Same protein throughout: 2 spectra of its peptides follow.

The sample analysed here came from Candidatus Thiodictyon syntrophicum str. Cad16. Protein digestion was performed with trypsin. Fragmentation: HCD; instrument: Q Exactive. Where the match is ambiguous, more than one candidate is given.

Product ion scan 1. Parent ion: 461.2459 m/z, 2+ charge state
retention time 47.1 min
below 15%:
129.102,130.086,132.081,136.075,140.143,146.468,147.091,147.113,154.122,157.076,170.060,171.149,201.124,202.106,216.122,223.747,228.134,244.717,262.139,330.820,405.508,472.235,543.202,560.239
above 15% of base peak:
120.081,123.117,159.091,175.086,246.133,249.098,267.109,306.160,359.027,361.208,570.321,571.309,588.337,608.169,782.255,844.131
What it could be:
  FWQVVDK (prob. 95%)
Assignments: y1 at 147.11, y2 at 262.14, y3 at 361.21, y5 at 588.34, y1-18 at 129.10, y1-17 at 130.09, y5-18 at 570.32, y5-17 at 571.31, a2 at 306.16, immonium F at 120.08, immonium W at 159.09

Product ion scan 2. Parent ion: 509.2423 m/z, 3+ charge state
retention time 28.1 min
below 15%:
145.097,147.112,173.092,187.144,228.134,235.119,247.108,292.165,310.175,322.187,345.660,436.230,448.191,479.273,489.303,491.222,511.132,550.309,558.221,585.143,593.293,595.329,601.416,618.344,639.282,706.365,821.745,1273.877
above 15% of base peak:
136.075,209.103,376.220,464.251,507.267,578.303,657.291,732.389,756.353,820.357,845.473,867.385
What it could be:
  AHINAAQYEAM(+15.99)YK (prob. 99%)
Assignments: y1 at 147.11, y2 at 310.18, y5 at 657.29, y6 at 820.36, b2 at 209.10, b3 at 322.19, b4 at 436.23, b5 at 507.27, b6 at 578.30, b7 at 706.37, y2-18 at 292.17, y4-64 at 464.25, y5-64 at 593.29, y5-18 at 639.28, y6-64 at 756.35, b9-17^2 at 491.22, a5 at 479.27, a6 at 550.31, internal IN at 228.13, immonium Y at 136.08
Likely interfering peptide: ATLNELGTAK [z=2] - b2 at 173.09, y4 at 376.22, y5 at 489.30, y6 at 618.34, y7 at 732.39, y8 at 845.47

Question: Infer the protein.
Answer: Acetyl-coenzyme A synthetase (acsA, A0A2K8UFN0).

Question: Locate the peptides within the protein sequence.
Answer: AHINAAQYEAMYK (17-29), FWQVVDK (341-347).

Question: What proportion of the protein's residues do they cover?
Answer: Residue count: 20 covered of 648 total (3%).